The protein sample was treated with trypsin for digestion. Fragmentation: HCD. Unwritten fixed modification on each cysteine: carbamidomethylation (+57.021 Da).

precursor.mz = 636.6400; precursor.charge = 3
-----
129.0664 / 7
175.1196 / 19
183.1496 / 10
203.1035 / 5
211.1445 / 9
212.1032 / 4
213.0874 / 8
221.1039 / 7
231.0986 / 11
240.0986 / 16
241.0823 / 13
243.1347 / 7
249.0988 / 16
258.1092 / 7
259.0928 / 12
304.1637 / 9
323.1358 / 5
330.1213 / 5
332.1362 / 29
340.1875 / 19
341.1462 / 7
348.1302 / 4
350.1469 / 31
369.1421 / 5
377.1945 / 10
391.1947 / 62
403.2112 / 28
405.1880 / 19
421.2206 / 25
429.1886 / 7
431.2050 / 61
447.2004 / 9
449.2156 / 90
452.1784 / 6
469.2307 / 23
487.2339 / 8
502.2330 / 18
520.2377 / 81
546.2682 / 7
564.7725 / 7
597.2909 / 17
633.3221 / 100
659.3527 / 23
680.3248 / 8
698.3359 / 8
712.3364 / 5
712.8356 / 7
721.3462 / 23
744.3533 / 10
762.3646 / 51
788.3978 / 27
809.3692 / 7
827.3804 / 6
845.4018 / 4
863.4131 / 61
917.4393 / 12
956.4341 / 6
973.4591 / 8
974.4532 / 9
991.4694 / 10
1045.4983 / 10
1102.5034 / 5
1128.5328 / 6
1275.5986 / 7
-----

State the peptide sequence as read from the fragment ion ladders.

Converting the precursor at m/z 636.6400 (3+) to neutral mass gives 1906.898 Da.

Starting from water plus a proton (19.018), the y series reads from the C-terminus:
y1 175.1196: +156.1018 = R
y2 304.1637: +129.0441 = E
y3 391.1947: +87.0310 = S
y4 520.2377: +129.0430 = E
y5 633.3221: +113.0844 = L/I
y6 762.3646: +129.0425 = E
y7 863.4131: +101.0485 = T
y8 991.4694: +128.0563 = Q
Interval from the last y ion to the full peptide (MH+): 916.44 = an unread stretch

From the N-terminus, the b series, with one proton (1.007) as its origin:
b2 249.0988: +248.0915 = a gap that fits M(+15.99) + T (order open)
b3 350.1469: +101.0481 = T
b4 449.2156: +99.0687 = V
b5 546.2682: +97.0526 = P
b6 659.3527: +113.0845 = L/I
b7 788.3978: +129.0451 = E
b8 917.4393: +129.0415 = E
b9 1045.4983: +128.0590 = Q
b11 1275.5986: +230.1003 = a gap that fits E + T, or M + V (order open)

What the steps support is [248.0915 Da]TVPLEEQTELESER; they leave the rest open. L is written for L/I.

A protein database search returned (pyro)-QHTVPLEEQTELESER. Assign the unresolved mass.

(pyro)-QH accounts for the 248.0915 gap (calc. 248.091).
The whole peptide comes to 1906.891 Da, against 1906.898 measured.

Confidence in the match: near certain, 99%
Explained peaks:
y5: 633.3221
b4: 449.2156
y4: 520.2377
y3: 391.1947
y7: 863.4131
b4-H2O: 431.2050
y6: 762.3646
b3: 350.1469
b3-H2O: 332.1362
b7: 788.3978
a4: 421.2206
b6: 659.3527
y12-H2O++: 721.3462
internal-PLEE: 469.2307
y1: 175.1196
internal-PLE: 340.1875
internal-PLEEQ: 597.2909
internal-EQ-H2O: 240.0986
b2: 249.0988
internal-EE-H2O: 241.0823
internal-EE: 259.0928
b8: 917.4393
internal-TE: 231.0986
internal-PL-CO: 183.1496
b9: 1045.4983
y8: 991.4694
y6-H2O: 744.3533
y2: 304.1637
y8-NH3: 974.4532
internal-PL: 211.1445
y8-H2O: 973.4591
internal-TE-H2O: 213.0874
internal-PLEEQT: 698.3359
y8-H2O++: 487.2339
b5: 546.2682
b11: 1275.5986
internal-EQ: 258.1092
b10-H2O++: 564.7725
internal-LE: 243.1347
a2: 221.1039
b10-H2O: 1128.5328
y9-H2O: 1102.5034
internal-TE-CO: 203.1035
y7-H2O: 845.4018